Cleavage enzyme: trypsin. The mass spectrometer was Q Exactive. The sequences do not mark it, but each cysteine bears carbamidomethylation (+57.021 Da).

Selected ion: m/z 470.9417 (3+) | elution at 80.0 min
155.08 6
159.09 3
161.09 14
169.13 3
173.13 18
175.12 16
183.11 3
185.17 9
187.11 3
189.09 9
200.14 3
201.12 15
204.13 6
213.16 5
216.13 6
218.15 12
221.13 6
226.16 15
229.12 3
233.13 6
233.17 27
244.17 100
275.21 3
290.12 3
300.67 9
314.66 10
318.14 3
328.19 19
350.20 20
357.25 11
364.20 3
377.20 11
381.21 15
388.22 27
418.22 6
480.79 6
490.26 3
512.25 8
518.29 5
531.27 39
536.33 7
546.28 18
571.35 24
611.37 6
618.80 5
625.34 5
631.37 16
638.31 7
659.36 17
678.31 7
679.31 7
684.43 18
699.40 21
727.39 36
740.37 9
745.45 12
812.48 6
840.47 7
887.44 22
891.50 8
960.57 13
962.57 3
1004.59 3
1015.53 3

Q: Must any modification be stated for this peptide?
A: Modifications to report: none.

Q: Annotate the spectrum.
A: 244.17 (y2+ +PK), 357.25 (y3+ +I), 571.35 (y5+ +VD), 684.43 (y6+ +L), 377.20 (b3+ +YGR), 531.27 (b5+ +PG), 314.66 (b6++ +P), 727.39 (b7+ +V), 364.20 (b7++), 840.47 (b8+ +L), 226.16 (y2-H2O+), 699.40 (a7+), 812.48 (a8+), 328.19 (int. LVD)

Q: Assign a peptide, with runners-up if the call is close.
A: YGRPGPVLVDIPK, 99%

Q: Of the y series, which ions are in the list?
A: y2, y3, y5 and y6.

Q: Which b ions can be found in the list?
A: b3, b5, b6, b7 and b8.